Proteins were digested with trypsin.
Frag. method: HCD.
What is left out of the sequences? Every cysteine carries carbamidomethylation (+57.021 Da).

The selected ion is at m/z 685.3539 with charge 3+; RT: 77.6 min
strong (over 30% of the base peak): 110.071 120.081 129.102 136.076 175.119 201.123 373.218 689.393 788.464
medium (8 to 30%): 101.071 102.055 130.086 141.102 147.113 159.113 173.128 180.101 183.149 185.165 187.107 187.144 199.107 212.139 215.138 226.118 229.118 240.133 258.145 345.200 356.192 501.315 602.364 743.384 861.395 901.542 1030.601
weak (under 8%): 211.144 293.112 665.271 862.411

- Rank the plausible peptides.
  DLIM[+15.9949]KEDYELVSTKPTR 0.99

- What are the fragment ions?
  689.393  y(6)
201.123  a(2)
136.076  imm(Y)
788.464  y(7)
373.218  y(3)
175.119  y(1)
229.118  b(2)
602.364  y(5)
102.055  imm(E)
901.542  y(8)
501.315  y(4)
356.192  y(3)-17
199.107  int(PT)
345.200  y(6)^2
861.395  b(7)
159.113  int(VS-28)
240.133  int(KE-18)
1030.601  y(9)
187.107  int(VS)
258.145  int(KE)
293.112  int(YE)

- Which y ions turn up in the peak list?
  y1, y3, y4, y5, y6, y7, y8 and y9.

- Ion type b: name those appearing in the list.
  b2 and b7.